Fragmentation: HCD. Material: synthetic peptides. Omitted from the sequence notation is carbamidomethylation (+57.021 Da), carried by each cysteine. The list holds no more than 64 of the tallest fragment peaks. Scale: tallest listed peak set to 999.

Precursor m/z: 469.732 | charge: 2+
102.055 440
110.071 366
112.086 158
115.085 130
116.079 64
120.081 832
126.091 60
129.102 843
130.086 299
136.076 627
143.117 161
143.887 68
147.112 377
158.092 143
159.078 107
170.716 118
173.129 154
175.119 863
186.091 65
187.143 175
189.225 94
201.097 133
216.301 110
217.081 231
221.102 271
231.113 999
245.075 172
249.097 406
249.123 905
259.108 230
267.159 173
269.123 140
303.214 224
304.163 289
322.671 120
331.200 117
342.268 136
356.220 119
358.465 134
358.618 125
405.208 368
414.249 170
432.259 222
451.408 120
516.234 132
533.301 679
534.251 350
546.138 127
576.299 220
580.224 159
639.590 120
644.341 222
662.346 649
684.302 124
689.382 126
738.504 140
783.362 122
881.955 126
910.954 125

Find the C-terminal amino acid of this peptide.
It is lysine (K).

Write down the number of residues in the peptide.
7 residues.

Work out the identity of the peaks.
147.112 -> y1+ +K; 303.214 -> y2+ +R; 432.259 -> y3+ +E; 533.301 -> y4+ +T; 267.159 -> y4++; 662.346 -> y5+ +E; 405.208 -> y6++ +F; 129.102 -> y1-H2O+; 130.086 -> y1-NH3+; 414.249 -> y3-H2O+; 644.341 -> y5-H2O+; 322.671 -> y5-H2O++; 259.108 -> b2-H2O+; 102.055 -> a1+; 249.123 -> a2+; 112.086 -> imm. R-NH3; 120.081 -> imm. F

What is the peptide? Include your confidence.
* EFETERK (0.99)

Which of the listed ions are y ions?
y1, y2, y3, y4, y5 and y6.

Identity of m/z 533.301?
The ion y4+ accounts for m/z 533.301: the last 4 residues (TERK), charge 1+.